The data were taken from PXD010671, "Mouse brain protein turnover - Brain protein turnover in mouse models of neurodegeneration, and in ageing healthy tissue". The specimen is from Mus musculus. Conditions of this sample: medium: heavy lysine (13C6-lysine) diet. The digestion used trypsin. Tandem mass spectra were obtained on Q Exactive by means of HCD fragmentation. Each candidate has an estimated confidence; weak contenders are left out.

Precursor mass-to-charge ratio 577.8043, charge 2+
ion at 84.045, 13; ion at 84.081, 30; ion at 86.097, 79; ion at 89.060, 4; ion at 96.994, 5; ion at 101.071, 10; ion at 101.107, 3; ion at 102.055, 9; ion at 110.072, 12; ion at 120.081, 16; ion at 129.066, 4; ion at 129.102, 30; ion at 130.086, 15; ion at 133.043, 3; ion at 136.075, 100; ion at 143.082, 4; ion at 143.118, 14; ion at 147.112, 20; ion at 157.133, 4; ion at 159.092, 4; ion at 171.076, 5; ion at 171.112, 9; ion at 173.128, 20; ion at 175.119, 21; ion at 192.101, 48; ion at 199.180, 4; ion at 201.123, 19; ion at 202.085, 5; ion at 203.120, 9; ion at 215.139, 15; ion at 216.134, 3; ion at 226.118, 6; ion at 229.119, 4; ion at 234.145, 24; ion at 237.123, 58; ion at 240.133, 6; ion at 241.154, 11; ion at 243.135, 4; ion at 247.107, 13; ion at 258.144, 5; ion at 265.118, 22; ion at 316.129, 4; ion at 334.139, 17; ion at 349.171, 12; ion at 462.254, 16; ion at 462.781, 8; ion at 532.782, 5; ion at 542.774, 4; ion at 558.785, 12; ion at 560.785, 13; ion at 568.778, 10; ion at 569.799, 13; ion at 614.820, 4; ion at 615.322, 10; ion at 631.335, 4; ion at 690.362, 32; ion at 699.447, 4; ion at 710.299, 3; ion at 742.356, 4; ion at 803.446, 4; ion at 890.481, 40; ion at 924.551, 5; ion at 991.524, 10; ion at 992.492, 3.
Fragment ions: 84.081 Imm-K-NH3, 86.097 Imm-L/I, 101.107 Imm-K, 129.102 y1-H2O, 130.086 y1-NH3, 136.075 Imm-Y, 147.112 y1, 173.128 internal SI-CO, 201.123 internal SI, 216.134 y2-H2O, 229.119 internal LD, 234.145 y2, 237.123 a2, 247.107 b2-H2O, 265.118 b2, 334.139 b3-H2O, 349.171 y3, 462.254 y4, 690.362 y6, 803.446 y7, 890.481 y8, 991.524 y9
Proposed sequence: YTSILDLDSK
Certainty: confident, 99%
Not ruled out: nothing close
Modified residues: none | Molecular formula: C51H83N11O19 | Precursor error: +6.4 ppm | Intensity explained: 62% | Source protein: Guanine nucleotide exchange protein SMCR8 (Smcr8, Q3UMB5) | Residues whose order the peaks leave open: L5-D6